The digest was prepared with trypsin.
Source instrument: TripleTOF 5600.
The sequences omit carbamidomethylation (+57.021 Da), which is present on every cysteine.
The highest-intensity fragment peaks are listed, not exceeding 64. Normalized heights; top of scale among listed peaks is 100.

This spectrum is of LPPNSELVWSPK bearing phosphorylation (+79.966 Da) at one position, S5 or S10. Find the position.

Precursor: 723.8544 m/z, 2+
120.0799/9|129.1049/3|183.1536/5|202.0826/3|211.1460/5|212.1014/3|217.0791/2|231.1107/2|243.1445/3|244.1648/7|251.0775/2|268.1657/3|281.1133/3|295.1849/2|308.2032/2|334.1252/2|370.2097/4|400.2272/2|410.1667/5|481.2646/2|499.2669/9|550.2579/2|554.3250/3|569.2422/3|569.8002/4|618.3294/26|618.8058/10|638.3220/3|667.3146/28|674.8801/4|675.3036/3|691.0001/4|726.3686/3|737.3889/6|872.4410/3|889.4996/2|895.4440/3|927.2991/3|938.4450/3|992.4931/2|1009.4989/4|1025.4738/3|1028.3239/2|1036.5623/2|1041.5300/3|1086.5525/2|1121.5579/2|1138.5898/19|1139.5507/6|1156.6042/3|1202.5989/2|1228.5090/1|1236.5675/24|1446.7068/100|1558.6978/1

Assigned site S10: LPPNSELVWS(+79.97)PK. The assignment to S10 agrees with b6 at 638.3220, y7 at 938.4450 and b9 at 1036.5623, while the assignment to S5 does not.

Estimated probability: 0.99
Annotated peaks:
m/z 244.1648: y2
m/z 938.4450: y7
m/z 1025.4738: y8
m/z 1236.5675: y10
m/z 667.3146: y11^2
m/z 211.1460: b2
m/z 308.2032: b3
m/z 638.3220: b6
m/z 1036.5623: b9
m/z 499.2669: y4-H3PO4
m/z 1041.5300: y9-H3PO4
m/z 1138.5898: y10-H3PO4
m/z 569.8002: y10-H3PO4^2
m/z 618.3294: y11-H3PO4^2
m/z 1202.5989: b11-H3PO4
m/z 183.1536: a2
m/z 674.8801: parent-H3PO4^2
m/z 1446.7068: parent